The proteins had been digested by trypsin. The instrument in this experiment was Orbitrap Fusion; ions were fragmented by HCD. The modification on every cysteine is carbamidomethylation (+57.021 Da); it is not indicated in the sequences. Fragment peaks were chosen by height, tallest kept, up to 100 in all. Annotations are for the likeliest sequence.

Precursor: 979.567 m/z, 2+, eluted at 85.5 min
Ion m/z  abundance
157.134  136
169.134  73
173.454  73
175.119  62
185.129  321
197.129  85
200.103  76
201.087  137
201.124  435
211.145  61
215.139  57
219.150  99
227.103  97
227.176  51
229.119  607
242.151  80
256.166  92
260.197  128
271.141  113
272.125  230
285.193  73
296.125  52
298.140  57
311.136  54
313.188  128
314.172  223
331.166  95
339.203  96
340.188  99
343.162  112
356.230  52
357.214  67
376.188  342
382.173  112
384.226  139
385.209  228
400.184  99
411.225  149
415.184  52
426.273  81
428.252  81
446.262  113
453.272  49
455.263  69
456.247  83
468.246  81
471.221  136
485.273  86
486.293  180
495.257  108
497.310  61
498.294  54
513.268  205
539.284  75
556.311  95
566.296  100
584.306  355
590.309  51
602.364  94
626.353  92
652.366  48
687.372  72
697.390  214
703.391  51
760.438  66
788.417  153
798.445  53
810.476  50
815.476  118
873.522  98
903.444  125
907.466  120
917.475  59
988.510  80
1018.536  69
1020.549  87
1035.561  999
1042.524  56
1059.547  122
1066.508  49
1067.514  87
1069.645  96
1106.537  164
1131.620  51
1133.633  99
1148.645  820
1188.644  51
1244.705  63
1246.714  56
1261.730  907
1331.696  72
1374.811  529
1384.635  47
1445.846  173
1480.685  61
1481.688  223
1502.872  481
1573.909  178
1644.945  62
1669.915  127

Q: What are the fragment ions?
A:
| m/z | ion |
|---|---|
| 1035.561 | y9 |
| 1261.730 | y11 |
| 1148.645 | y10 |
| 1374.811 | y12 |
| 1502.872 | y14 |
| 584.306 | b7 |
| 185.129 | b2 |
| 272.125 | internal-AEA |
| 385.209 | b4 |
| 314.172 | b3 |
| 697.390 | b8 |
| 513.268 | b6 |
| 1573.909 | y15 |
| 1445.846 | y13 |
| 201.087 | internal-AE |
| 157.134 | a2 |
| 313.188 | internal-AGAI |
| 815.476 | y7 |
| 446.262 | y4 |
| 271.141 | internal-AAGA |
| 343.162 | internal-AEAA |
| 495.257 | b6-H2O |
| 566.296 | b7-H2O |
| 556.311 | a7 |
| 602.364 | y5 |
| 485.273 | a6 |
| 456.247 | b5 |
| 428.252 | y4-H2O |
| 242.151 | internal-GAI |
| 200.103 | internal-AAG |
| 1018.536 | y9-NH3 |
| 357.214 | a4 |
| 1244.705 | y11-NH3 |
| 1644.945 | y16 |
| 798.445 | y7-NH3 |
| 1131.620 | y10-NH3 |
| 227.176 | internal-II |
| 810.476 | b9 |

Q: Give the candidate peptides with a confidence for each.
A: {"LAEAAGAIIIGYNVRPTTK": "90%"}

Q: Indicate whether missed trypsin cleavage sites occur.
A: None.

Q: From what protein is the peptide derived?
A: Translation initiation factor IF-2 (infB, Q8R5Z1), residues 582 to 600.